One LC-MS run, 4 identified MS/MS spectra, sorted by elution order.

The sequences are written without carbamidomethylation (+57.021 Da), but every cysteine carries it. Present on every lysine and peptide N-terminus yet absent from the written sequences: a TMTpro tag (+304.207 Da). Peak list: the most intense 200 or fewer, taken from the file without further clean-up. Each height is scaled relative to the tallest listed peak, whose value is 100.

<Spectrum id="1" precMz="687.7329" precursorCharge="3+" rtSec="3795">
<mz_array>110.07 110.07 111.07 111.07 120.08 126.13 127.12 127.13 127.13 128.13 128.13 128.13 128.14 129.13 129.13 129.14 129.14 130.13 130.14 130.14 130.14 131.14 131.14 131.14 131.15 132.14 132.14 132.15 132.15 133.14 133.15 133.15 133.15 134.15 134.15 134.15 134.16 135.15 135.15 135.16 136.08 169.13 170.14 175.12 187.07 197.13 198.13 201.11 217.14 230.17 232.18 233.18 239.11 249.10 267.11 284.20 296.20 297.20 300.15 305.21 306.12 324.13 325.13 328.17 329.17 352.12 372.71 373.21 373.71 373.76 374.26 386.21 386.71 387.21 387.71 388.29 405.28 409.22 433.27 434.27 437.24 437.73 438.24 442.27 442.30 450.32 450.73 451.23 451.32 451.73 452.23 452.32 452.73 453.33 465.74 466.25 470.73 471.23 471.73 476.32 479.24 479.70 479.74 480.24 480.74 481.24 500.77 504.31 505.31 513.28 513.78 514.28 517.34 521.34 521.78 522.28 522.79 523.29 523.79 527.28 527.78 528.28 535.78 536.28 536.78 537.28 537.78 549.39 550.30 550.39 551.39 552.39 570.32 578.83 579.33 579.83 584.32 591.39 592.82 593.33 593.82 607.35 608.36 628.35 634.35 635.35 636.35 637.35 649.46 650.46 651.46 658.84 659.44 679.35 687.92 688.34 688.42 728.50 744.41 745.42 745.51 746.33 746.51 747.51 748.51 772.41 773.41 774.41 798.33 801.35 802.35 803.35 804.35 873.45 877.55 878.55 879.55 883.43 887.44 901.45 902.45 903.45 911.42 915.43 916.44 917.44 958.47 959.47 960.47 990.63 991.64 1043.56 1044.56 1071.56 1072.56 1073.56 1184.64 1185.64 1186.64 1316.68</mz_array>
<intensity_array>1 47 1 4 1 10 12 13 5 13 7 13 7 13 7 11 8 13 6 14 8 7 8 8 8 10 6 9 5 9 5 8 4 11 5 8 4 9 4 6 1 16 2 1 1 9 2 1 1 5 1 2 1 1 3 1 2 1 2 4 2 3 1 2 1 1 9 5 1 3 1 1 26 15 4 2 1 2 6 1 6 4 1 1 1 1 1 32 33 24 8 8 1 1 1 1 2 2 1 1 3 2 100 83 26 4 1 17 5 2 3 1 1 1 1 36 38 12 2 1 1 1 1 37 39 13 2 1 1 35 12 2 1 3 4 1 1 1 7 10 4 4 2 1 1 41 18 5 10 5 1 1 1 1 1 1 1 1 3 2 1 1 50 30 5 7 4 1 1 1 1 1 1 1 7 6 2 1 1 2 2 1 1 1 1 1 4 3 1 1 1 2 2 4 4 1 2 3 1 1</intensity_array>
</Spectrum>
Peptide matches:
1. QAMHEGLLMPVVK (99%)
Molecular formula: C80[13C]14H159N19[15N]4O23S2 | Intensity explained: 86% | Bond coverage: 12 of 12 | From protein: DNA polymerase delta catalytic subunit (POLD1, P28340) | Neutral mass: 2060.177 Da | Order not shown by the fragments: none
What each peak is: 110.07 = imm(H) | 111.07 = imm(H)+i | 126.13 = tag reporter | 127.12 = tag reporter | 127.13 = tag reporter | 127.13 = tag reporter | 128.13 = tag reporter | 128.13 = tag reporter | 128.13 = tag reporter | 128.14 = tag reporter | 129.13 = tag reporter | 129.13 = tag reporter | 129.14 = tag reporter | 129.14 = tag reporter | 130.13 = tag reporter | 130.14 = tag reporter | 130.14 = tag reporter | 130.14 = tag reporter | 131.14 = tag reporter | 131.14 = tag reporter | 131.14 = tag reporter | 131.15 = tag reporter | 132.14 = tag reporter | 132.14 = tag reporter | 132.15 = tag reporter | 132.15 = tag reporter | 133.14 = tag reporter | 133.15 = tag reporter | 133.15 = tag reporter | 133.15 = tag reporter | 134.15 = tag reporter | 134.15 = tag reporter | 134.15 = tag reporter | 134.16 = tag reporter | 135.15 = tag reporter | 135.15 = tag reporter | 135.16 = tag reporter | 169.13 = int(PV-CO) | 170.14 = int(PV-CO)+i | 187.07 = int(EG) | 197.13 = int(PV) | 198.13 = int(PV)+i | 239.11 = int(HE-CO) | 249.10 = int(HE-H2O) | 267.11 = int(HE) | 284.20 = int(GLL) | 296.20 = int(PVV) | 297.20 = int(PVV)+i | 300.15 = int(EGL) | 305.21 = whole tag | 306.12 = int(HEG-H2O) | 324.13 = int(HEG) | 325.13 = int(HEG)+i | 328.17 = int(MPV) | 329.17 = int(MPV)+i | 373.76 = y4²⁺ | 374.26 = y4²⁺+i | 386.71 = b4²⁺ | 387.21 = b4²⁺+i | 387.71 = b4²⁺+2i | 405.28 = a1 | 433.27 = b1 | 434.27 = b1+i | 451.23 = b5²⁺ | 451.32 = y1 | 451.73 = b5²⁺+i | 452.23 = b5²⁺+2i | 452.32 = y1+i | 452.73 = b5²⁺+3i | 453.33 = y1+2i | 470.73 = b6-H2O²⁺ | 471.23 = b6-H2O²⁺+i | 471.73 = b6-H2O²⁺+2i | 476.32 = a2 | 479.74 = b6²⁺ | 480.24 = b6²⁺+i | 480.74 = b6²⁺+2i | 481.24 = b6²⁺+3i | 504.31 = b2 | 505.31 = b2+i | 527.28 = b7-H2O²⁺ | 527.78 = b7-H2O²⁺+i | 528.28 = b7-H2O²⁺+2i | 536.28 = b7²⁺ | 536.78 = b7²⁺+i | 537.28 = b7²⁺+2i | 537.78 = b7²⁺+3i | 550.39 = y2 | 551.39 = y2+i | 552.39 = y2+2i | 592.82 = b8²⁺ | 593.33 = b8²⁺+i | 593.82 = b8²⁺+2i | 607.35 = a3 | 608.36 = a3+i | 635.35 = b3 | 636.35 = b3+i | 637.35 = b3+2i | 649.46 = y3 | 650.46 = y3+i | 651.46 = y3+2i | 728.50 = y4-H2O | 744.41 = a4 | 745.42 = a4+i | 746.51 = y4 | 747.51 = y4+i | 748.51 = y4+2i | 772.41 = b4 | 773.41 = b4+i | 774.41 = b4+2i | 873.45 = a5 | 877.55 = y5 | 878.55 = y5+i | 879.55 = y5+2i | 901.45 = b5 | 902.45 = b5+i | 903.45 = b5+2i | 958.47 = b6 | 959.47 = b6+i | 960.47 = b6+2i | 990.63 = y6 | 991.64 = y6+i | 1043.56 = a7 | 1044.56 = a7+i | 1071.56 = b7 | 1072.56 = b7+i | 1073.56 = b7+2i | 1184.64 = b8

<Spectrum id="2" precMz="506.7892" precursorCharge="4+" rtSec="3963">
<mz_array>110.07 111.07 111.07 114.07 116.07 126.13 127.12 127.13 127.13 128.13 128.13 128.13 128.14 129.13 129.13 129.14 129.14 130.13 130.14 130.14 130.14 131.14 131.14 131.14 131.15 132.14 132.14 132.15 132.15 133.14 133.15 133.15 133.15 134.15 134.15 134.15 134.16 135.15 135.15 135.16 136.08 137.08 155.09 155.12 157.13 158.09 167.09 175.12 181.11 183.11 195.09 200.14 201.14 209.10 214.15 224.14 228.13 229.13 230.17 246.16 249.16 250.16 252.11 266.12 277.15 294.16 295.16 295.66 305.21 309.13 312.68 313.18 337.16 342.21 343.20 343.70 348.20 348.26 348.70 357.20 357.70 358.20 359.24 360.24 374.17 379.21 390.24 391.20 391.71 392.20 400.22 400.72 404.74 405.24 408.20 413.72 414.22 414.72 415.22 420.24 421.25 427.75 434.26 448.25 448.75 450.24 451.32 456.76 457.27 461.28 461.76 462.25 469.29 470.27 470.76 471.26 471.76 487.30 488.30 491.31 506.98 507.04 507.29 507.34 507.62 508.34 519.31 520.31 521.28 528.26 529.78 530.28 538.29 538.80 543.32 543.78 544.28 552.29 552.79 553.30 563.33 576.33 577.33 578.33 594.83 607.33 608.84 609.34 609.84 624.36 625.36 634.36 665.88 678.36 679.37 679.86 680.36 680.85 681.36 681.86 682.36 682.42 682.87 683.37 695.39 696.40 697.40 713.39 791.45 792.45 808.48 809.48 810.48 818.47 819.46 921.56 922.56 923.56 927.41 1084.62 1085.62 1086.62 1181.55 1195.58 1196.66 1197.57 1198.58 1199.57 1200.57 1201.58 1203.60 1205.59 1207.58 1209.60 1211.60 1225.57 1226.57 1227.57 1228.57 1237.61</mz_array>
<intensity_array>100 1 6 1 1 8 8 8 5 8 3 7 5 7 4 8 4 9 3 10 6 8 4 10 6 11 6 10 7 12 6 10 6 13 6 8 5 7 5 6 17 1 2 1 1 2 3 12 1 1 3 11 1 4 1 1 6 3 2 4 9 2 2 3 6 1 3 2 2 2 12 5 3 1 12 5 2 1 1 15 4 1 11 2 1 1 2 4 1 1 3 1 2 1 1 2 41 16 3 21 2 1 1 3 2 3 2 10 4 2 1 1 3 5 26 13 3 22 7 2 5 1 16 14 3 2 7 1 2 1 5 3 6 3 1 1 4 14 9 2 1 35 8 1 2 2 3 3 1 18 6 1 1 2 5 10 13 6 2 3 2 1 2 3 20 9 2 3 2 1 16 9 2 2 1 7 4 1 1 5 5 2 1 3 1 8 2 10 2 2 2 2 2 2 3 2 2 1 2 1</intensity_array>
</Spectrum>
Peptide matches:
1. DVGHNIYILAHQLAR (99%)
Molecular formula: C85[13C]7H147N25[15N]2O24 | Intensity explained: 79% | Bond coverage: 14 of 14 | From protein: Inositol 1,4,5-trisphosphate-gated calcium channel ITPR2 (ITPR2, Q14571) | Neutral mass: 2023.128 Da | Order not shown by the fragments: none
What each peak is: 110.07 = imm(H) | 111.07 = imm(H)+i | 126.13 = tag reporter | 127.12 = tag reporter | 127.13 = tag reporter | 127.13 = tag reporter | 128.13 = tag reporter | 128.13 = tag reporter | 128.13 = tag reporter | 128.14 = tag reporter | 129.13 = tag reporter | 129.13 = tag reporter | 129.14 = tag reporter | 129.14 = tag reporter | 130.13 = tag reporter | 130.14 = tag reporter | 130.14 = tag reporter | 130.14 = tag reporter | 131.14 = tag reporter | 131.14 = tag reporter | 131.14 = tag reporter | 131.15 = tag reporter | 132.14 = tag reporter | 132.14 = tag reporter | 132.15 = tag reporter | 132.15 = tag reporter | 133.14 = tag reporter | 133.15 = tag reporter | 133.15 = tag reporter | 133.15 = tag reporter | 134.15 = tag reporter | 134.15 = tag reporter | 134.15 = tag reporter | 134.16 = tag reporter | 135.15 = tag reporter | 135.15 = tag reporter | 135.16 = tag reporter | 136.08 = imm(Y) | 137.08 = imm(Y)+i | 158.09 = y1-NH3 | 167.09 = int(GH-CO) | 175.12 = y1 | 181.11 = int(AH-CO) | 195.09 = int(GH) | 200.14 = int(NI-CO) | 201.14 = int(NI-CO)+i | 209.10 = int(AH) | 228.13 = int(NI) | 229.13 = y2-NH3 | 246.16 = y2 | 249.16 = int(IY-CO) | 250.16 = int(IY-CO)+i | 252.11 = int(HN) | 266.12 = int(HQ) | 277.15 = int(IY) | 294.16 = int(VGH) | 305.21 = whole tag | 309.13 = int(GHN) | 312.68 = y5²⁺ | 313.18 = int(QLA) | 337.16 = int(AHQ) | 342.21 = y3-NH3 | 348.20 = y6²⁺ | 348.70 = y6²⁺+i | 357.20 = b4²⁺ | 357.70 = b4²⁺+i | 358.20 = b4²⁺+2i | 359.24 = y3 | 360.24 = y3+i | 379.21 = int(HQL) | 390.24 = int(IYI) | 391.20 = int(NIY) | 392.20 = int(NIY)+i | 404.74 = y7²⁺ | 405.24 = y7²⁺+i | 408.20 = int(VGHN) | 414.22 = b5²⁺ | 414.72 = b5²⁺+i | 415.22 = b5²⁺+2i | 420.24 = b1 | 421.25 = b1+i | 450.24 = int(LAHQ) | 461.28 = y8²⁺ | 461.76 = b6-H2O²⁺ | 462.25 = b6-NH3²⁺ | 469.29 = y4-H2O | 470.27 = y4-NH3 | 470.76 = b6²⁺ | 471.26 = b6²⁺+i | 471.76 = b6²⁺+2i | 487.30 = y4 | 488.30 = y4+i | 491.31 = a2 | 519.31 = b2 | 520.31 = b2+i | 528.26 = int(HNIY) | 543.78 = b7-NH3²⁺ | 552.29 = b7²⁺ | 552.79 = b7²⁺+i | 553.30 = b7²⁺+2i | 576.33 = b3 | 577.33 = b3+i | 578.33 = b3+2i | 607.33 = y5-NH3 | 608.84 = b8²⁺ | 609.34 = b8²⁺+i | 609.84 = b8²⁺+2i | 624.36 = y5 | 625.36 = y5+i | 678.36 = y6-NH3 | 695.39 = y6 | 696.40 = y6+i | 697.40 = y6+2i | 713.39 = b4 | 791.45 = y7-NH3 | 792.45 = y7-NH3+i | 808.48 = y7 | 809.48 = y7+i | 810.48 = y7+2i | 921.56 = y8 | 922.56 = y8+i | 923.56 = y8+2i | 1084.62 = y9 | 1085.62 = y9+i | 1086.62 = y9+2i

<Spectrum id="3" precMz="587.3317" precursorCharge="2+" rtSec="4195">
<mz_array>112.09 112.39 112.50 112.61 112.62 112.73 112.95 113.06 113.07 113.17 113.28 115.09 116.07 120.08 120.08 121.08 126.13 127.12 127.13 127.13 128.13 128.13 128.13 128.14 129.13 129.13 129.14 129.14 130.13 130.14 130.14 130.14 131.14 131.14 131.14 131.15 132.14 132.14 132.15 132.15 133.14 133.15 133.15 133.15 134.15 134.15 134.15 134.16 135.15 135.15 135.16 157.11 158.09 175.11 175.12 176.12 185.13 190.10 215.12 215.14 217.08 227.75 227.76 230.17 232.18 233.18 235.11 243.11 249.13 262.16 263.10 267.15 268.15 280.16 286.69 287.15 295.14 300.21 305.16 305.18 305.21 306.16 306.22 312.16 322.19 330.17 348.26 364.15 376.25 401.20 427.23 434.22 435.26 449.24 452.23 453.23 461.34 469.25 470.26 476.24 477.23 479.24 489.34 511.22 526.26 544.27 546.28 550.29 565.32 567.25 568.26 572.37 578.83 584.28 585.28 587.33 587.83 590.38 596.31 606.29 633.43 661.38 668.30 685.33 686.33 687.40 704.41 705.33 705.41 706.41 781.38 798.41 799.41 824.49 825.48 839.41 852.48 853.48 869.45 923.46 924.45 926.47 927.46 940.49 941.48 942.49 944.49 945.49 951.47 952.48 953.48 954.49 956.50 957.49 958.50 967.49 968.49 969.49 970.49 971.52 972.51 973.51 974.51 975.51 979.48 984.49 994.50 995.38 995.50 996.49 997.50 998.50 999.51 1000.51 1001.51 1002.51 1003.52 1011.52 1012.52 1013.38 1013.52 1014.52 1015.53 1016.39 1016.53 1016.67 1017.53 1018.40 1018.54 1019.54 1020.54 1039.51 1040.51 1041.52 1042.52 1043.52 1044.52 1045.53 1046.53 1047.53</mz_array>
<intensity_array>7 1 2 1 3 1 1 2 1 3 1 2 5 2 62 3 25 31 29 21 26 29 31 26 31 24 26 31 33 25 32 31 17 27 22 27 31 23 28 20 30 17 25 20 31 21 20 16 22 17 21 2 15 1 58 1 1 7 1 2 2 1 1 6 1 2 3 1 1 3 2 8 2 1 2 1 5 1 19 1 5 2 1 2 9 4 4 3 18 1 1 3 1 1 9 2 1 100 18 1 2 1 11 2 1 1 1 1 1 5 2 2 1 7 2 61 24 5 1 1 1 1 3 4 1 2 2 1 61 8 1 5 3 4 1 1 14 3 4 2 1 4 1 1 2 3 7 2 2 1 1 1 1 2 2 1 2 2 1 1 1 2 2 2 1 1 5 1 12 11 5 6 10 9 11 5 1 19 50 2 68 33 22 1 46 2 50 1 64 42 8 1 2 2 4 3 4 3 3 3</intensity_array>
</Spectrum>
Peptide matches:
1. ALTDFFR (99%)
Molecular formula: C49[13C]7H85N11[15N]2O14 | Intensity explained: 69% | Bond coverage: 6 of 6 | From protein: Grancalcin (GCA, P28676) | Neutral mass: 1172.649 Da | Order not shown by the fragments: none
What each peak is: 112.09 = imm(R-NH3) | 120.08 = imm(F) | 121.08 = imm(F)+i | 126.13 = tag reporter | 127.12 = tag reporter | 127.13 = tag reporter | 127.13 = tag reporter | 128.13 = tag reporter | 128.13 = tag reporter | 128.13 = tag reporter | 128.14 = tag reporter | 129.13 = tag reporter | 129.13 = tag reporter | 129.14 = tag reporter | 129.14 = tag reporter | 130.13 = tag reporter | 130.14 = tag reporter | 130.14 = tag reporter | 130.14 = tag reporter | 131.14 = tag reporter | 131.14 = tag reporter | 131.14 = tag reporter | 131.15 = tag reporter | 132.14 = tag reporter | 132.14 = tag reporter | 132.15 = tag reporter | 132.15 = tag reporter | 133.14 = tag reporter | 133.15 = tag reporter | 133.15 = tag reporter | 133.15 = tag reporter | 134.15 = tag reporter | 134.15 = tag reporter | 134.15 = tag reporter | 134.16 = tag reporter | 135.15 = tag reporter | 135.15 = tag reporter | 135.16 = tag reporter | 157.11 = y1-H2O | 158.09 = y1-NH3 | 175.12 = y1 | 176.12 = y1+i | 215.14 = int(LT) | 217.08 = int(TD) | 235.11 = int(DF-CO) | 263.10 = int(DF) | 267.15 = int(FF-CO) | 268.15 = int(FF-CO)+i | 295.14 = int(FF) | 305.16 = y2-NH3 | 305.21 = whole tag | 306.16 = y2-NH3+i | 306.22 = whole tag+i | 312.16 = int(LTD-H2O) | 322.19 = y2 | 330.17 = int(LTD) | 348.26 = a1 | 364.15 = int(TDF) | 376.25 = b1 | 452.23 = y3-NH3 | 453.23 = y3-NH3+i | 461.34 = a2 | 469.25 = y3 | 470.26 = y3+i | 477.23 = int(LTDF) | 489.34 = b2 | 511.22 = int(TDFF) | 567.25 = y4-NH3 | 568.26 = y4-NH3+i | 572.37 = b3-H2O | 584.28 = y4 | 585.28 = y4+i | 587.33 = prec²⁺ | 587.83 = prec²⁺+i | 590.38 = b3 | 668.30 = y5-NH3 | 685.33 = y5 | 686.33 = y5+i | 687.40 = b4-H2O | 705.41 = b4 | 706.41 = b4+i | 781.38 = y6-NH3 | 798.41 = y6 | 799.41 = y6+i | 824.49 = a5 | 852.48 = b5 | 853.48 = b5+i

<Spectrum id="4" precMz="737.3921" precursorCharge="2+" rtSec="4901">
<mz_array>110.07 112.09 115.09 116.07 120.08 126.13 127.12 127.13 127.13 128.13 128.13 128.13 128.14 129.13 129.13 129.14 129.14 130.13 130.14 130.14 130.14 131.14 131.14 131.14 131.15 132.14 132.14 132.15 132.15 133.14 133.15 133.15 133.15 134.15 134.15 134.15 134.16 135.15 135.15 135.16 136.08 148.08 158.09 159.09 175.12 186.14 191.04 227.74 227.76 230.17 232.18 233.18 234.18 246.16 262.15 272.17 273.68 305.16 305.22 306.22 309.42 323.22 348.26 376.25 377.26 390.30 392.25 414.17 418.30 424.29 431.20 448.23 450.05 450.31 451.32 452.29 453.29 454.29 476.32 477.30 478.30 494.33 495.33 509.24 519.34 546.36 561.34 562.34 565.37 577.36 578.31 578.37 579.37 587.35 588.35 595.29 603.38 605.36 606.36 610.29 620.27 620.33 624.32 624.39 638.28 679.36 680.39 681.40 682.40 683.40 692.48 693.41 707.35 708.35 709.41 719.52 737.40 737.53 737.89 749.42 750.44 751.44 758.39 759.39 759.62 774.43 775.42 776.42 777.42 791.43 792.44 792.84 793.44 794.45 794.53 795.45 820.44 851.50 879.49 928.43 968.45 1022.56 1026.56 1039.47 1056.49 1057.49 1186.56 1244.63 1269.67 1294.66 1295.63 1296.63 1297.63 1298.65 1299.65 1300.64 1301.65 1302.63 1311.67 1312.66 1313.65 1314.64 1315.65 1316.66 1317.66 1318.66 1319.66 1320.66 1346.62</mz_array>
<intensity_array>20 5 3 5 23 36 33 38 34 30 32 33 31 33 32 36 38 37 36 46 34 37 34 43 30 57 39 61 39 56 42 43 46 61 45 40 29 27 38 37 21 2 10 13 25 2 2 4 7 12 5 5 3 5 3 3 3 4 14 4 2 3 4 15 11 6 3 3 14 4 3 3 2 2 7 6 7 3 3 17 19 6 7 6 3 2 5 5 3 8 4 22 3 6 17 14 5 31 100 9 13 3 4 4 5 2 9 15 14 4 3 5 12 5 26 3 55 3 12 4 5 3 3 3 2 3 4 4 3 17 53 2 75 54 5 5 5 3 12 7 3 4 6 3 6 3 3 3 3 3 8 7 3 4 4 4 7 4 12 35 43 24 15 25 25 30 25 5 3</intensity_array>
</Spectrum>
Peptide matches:
1. LQGFEFWSR (90%)
Molecular formula: C64[13C]7H101N15[15N]2O17 | Intensity explained: 57% | Bond coverage: 8 of 8 | From protein: tRNA-dihydrouridine(16/17) synthase [NAD(P)(+)]-like (DUS1L, Q6P1R4) | Neutral mass: 1472.770 Da | Order not shown by the fragments: none
What each peak is: 112.09 = imm(R-NH3) | 120.08 = imm(F) | 126.13 = tag reporter | 127.12 = tag reporter | 127.13 = tag reporter | 127.13 = tag reporter | 128.13 = tag reporter | 128.13 = tag reporter | 128.13 = tag reporter | 128.14 = tag reporter | 129.13 = tag reporter | 129.13 = tag reporter | 129.14 = tag reporter | 129.14 = tag reporter | 130.13 = tag reporter | 130.14 = tag reporter | 130.14 = tag reporter | 130.14 = tag reporter | 131.14 = tag reporter | 131.14 = tag reporter | 131.14 = tag reporter | 131.15 = tag reporter | 132.14 = tag reporter | 132.14 = tag reporter | 132.15 = tag reporter | 132.15 = tag reporter | 133.14 = tag reporter | 133.15 = tag reporter | 133.15 = tag reporter | 133.15 = tag reporter | 134.15 = tag reporter | 134.15 = tag reporter | 134.15 = tag reporter | 134.16 = tag reporter | 135.15 = tag reporter | 135.15 = tag reporter | 135.16 = tag reporter | 158.09 = y1-NH3 | 159.09 = imm(W) | 175.12 = y1 | 262.15 = y2 | 305.22 = whole tag | 306.22 = whole tag+i | 390.30 = a1 | 418.30 = b1 | 431.20 = y3-NH3 | 448.23 = y3 | 546.36 = b2 | 595.29 = y4 | 603.38 = b3 | 750.44 = b4 | 751.44 = b4+i | 851.50 = a5 | 879.49 = b5 | 928.43 = y7 | 1026.56 = b6 | 1039.47 = y8-NH3 | 1056.49 = y8 | 1057.49 = y8+i

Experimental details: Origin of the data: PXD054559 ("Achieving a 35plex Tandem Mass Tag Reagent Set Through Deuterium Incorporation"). Organism: Homo sapiens. Recorded for this sample: material: cells. Digestion: trypsin. The technique used to fragment the peptides was HCD.